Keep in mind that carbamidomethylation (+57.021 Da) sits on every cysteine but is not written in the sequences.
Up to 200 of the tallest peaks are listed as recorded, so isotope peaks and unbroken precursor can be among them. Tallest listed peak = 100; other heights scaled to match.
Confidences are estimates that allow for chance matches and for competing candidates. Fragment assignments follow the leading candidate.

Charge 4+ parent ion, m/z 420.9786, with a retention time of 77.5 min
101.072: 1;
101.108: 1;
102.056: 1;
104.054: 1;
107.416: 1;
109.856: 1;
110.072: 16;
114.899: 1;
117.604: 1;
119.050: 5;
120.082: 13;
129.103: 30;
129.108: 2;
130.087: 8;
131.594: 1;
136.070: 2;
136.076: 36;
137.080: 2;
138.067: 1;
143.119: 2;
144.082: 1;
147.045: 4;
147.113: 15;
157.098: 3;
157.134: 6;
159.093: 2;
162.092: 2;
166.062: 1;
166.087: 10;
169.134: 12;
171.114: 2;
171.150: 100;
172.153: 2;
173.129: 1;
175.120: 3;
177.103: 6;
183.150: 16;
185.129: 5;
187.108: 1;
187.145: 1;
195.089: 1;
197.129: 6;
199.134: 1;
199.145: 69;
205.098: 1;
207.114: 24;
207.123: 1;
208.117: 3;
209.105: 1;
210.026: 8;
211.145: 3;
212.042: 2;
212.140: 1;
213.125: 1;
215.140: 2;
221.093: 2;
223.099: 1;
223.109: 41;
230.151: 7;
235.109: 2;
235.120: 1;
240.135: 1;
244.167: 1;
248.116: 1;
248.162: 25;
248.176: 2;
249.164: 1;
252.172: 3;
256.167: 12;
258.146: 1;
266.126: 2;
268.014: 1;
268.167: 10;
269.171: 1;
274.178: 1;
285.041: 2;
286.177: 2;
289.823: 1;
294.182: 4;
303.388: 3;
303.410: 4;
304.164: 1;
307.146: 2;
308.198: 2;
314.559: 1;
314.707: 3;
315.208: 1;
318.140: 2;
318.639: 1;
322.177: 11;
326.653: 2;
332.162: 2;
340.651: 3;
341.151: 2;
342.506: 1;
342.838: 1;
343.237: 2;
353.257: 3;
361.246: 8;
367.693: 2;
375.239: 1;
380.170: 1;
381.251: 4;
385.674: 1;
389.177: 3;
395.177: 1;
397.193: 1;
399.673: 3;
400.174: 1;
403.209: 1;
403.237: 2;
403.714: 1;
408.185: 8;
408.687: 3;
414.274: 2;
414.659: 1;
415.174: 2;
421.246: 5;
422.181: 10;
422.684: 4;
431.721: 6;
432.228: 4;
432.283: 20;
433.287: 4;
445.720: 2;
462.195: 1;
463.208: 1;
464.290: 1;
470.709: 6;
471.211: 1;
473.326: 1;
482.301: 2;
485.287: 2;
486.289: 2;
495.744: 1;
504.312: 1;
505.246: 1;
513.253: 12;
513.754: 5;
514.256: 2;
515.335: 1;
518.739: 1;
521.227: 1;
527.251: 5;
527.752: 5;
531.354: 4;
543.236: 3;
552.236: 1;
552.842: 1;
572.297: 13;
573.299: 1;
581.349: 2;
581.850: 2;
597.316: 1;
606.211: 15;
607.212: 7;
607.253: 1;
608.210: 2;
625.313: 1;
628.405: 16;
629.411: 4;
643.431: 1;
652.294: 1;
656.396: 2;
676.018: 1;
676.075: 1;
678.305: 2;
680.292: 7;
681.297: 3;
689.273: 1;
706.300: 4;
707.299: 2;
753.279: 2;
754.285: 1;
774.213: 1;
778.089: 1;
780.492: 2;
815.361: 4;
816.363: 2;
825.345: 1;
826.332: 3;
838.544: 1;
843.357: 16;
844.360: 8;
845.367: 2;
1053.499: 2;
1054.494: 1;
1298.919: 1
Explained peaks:
147.113 y(1) +K
248.162 y(2) +T
361.246 y(3) +L
432.283 y(4) +A
531.354 y(5) +V
628.405 y(6) +P
314.707 y(6)++
838.544 y(8) +PL
221.093 b(2) +YG
543.236 b(5) +AHN
706.300 b(6) +Y
843.357 b(7) +H
470.709 b(8)++ +P
1053.499 b(9) +L
527.251 b(9)++
625.313 b(11)++ +PV
129.103 y(1)-H2O
130.087 y(1)-NH3
230.151 y(2)-H2O
343.237 y(3)-H2O
414.274 y(4)-H2O
689.273 b(6)-NH3
825.345 b(7)-H2O
826.332 b(7)-NH3
462.195 b(8)-NH3++
518.739 b(9)-NH3++
678.305 a(6)
815.361 a(7)
266.126 internal-GAH
268.167 internal-PVA
286.177 internal-ALT
308.198 internal-PLP
380.170 internal-GAHN
381.251 internal-LPVA
415.174 internal-HNY
482.301 internal-PVALT
552.236 internal-HNYH
101.108 imm K
110.072 imm H
136.076 imm Y
137.080 imm Y isotope
249.164 y(2) isotope
269.171 internal-PVA isotope
315.208 y(6)++ isotope
433.287 y(4) isotope
471.211 b(8)++ isotope
527.752 b(9)++ isotope
629.411 y(6) isotope
707.299 b(6) isotope
816.363 a(7) isotope
844.360 b(7) isotope
845.367 b(7) 2nd isotope
1054.494 b(9) isotope
Best hit: YGAHNYHPLPVALTK
Confidence: 99%
Modified residues: none; Monoisotopic mass: 1679.8784 Da; Bonds covered: 11 of 14; Species: Drosophila melanogaster; Neutral mass: 1679.885 Da; Order taken from the database: Y1-G2, A3-N5

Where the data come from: The sample originates from Drosophila melanogaster. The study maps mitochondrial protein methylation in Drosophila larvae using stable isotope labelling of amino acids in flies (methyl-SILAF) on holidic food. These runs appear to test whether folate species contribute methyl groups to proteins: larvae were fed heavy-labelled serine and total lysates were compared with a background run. Protease: trypsin. Ions fragmented via HCD.